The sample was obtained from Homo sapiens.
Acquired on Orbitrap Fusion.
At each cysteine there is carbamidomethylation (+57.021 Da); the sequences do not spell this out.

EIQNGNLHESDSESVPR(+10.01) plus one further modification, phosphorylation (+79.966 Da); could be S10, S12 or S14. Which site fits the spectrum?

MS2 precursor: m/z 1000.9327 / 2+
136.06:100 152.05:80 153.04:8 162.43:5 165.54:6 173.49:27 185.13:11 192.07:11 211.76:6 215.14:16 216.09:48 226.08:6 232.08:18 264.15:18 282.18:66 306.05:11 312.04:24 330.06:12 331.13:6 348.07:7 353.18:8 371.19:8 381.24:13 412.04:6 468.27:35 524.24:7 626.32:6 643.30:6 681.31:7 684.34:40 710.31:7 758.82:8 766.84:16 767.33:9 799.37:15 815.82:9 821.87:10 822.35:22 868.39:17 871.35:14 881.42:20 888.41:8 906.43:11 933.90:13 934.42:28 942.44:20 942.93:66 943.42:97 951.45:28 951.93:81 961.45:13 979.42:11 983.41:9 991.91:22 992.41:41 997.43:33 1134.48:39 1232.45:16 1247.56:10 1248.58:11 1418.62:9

Modification site S10, peptide EIQNGNLHES(+79.97)DSESVPR(+10.01). Checked against y6 at 684.34 and y7 at 799.37: S10 fits, no fit for S12. A modification at S10 accounts for y4 at 468.27, y6 at 684.34 and y7 at 799.37, whereas one at S14 does not.

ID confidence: 0.99
Fragment ions: 951.93 is precursor-H3PO4^2, 282.18 is y2, 992.41 is precursor-NH3^2, 684.34 is y6, 1134.48 is y10-H3PO4, 468.27 is y4, 997.43 is y9-H3PO4, 991.91 is precursor-H2O^2, 868.39 is y8-H3PO4, 1232.45 is y10, 215.14 is a2, 766.84 is y14-H3PO4^2, 799.37 is y7, 871.35 is y15-NH3^2, 381.24 is y3, 185.13 is y1, 1248.58 is y11-H3PO4+i, 906.43 is b8, 1247.56 is y11-H3PO4, 767.33 is y14-H3PO4^2+i, 1418.62 is y13-H3PO4, 815.82 is y14^2, 353.18 is b3-H2O, 371.19 is b3, 758.82 is y13^2, 888.41 is b8-H2O, 681.31 is y12-H3PO4^2, 524.24 is b5-H2O